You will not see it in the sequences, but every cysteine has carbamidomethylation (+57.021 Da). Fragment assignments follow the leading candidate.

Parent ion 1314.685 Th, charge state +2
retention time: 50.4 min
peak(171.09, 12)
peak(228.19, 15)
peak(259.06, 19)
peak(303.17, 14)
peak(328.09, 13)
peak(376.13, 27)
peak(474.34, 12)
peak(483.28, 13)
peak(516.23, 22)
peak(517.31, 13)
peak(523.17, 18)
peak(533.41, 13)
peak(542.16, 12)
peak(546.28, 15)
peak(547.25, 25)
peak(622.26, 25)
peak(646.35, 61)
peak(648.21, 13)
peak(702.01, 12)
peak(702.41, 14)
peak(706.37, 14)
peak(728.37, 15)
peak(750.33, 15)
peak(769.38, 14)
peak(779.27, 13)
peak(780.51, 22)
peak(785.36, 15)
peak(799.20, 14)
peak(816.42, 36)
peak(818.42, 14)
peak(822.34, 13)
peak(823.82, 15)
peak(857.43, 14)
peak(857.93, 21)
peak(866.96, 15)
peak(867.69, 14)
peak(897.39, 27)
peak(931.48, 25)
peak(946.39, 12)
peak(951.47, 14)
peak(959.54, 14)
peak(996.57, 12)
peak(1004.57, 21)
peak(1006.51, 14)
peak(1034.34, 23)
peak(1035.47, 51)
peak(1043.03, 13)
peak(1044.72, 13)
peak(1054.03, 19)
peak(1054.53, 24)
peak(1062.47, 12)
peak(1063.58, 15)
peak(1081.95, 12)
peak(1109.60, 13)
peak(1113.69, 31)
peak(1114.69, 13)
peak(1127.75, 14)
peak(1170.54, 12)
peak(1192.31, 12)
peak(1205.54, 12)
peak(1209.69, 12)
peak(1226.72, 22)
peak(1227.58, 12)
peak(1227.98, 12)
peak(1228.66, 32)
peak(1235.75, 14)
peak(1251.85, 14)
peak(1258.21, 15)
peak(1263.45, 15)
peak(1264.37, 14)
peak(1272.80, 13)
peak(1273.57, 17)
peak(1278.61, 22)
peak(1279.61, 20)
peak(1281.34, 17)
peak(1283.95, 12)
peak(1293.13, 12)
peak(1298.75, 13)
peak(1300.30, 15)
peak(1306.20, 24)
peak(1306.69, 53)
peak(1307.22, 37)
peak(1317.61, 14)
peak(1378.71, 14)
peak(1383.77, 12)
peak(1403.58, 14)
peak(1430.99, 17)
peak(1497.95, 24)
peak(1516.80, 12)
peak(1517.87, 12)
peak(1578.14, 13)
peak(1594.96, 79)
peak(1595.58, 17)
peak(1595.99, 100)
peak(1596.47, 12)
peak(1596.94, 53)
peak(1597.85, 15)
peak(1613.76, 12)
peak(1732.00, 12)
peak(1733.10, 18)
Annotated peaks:
303.17	y3
533.41	y5
646.35	y6
1113.69	y11
1226.72	y12
1497.95	y15
1594.96	y16
1732.00	y17
376.13	b3
523.17	b4
622.26	b5
750.33	b6
897.39	b7
1034.34	b8
228.19	y2-H2O
516.23	y5-NH3
1209.69	y12-NH3
1006.51	a8
1114.69	y11 13C
1227.58	y12 13C
Candidate peptides:
#1 DMEFVQFHPTGILPSGILITEGAR - 98%
Modifications: none
Intensity explained: 25%
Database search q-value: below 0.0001
Protein: succinate dehydrogenase (Nmar_0258, A9A326)
Residues: 229-252
Taxon: Nitrosopumilus maritimus
Measured neutral mass: 2627.355 Da
Residues whose order the peaks leave open: D1-E3, T10-I12, P14-L18, T20-E21, G22-R24

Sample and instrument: The analysed material came from Nitrosopumilus maritimus SCM1. The study asks how growth temperature and iron availability interact to shape iron requirements and iron use efficiency in the marine ammonia-oxidizing archaeon Nitrosopumilus maritimus SCM1. Cultures were grown at 23, 27 and 32 °C under low-iron (250 nM) and high-iron (1.25 µM) conditions, and whole-cell proteomes were compared. The sample: strain: SCM1; material: whole cells; medium: trace metal clean medium with 1 mM ammonia. Proteolysis: trypsin. Acquisition instrument: Orbitrap Fusion. MS2 resolution: low (0.5 m/z tolerance).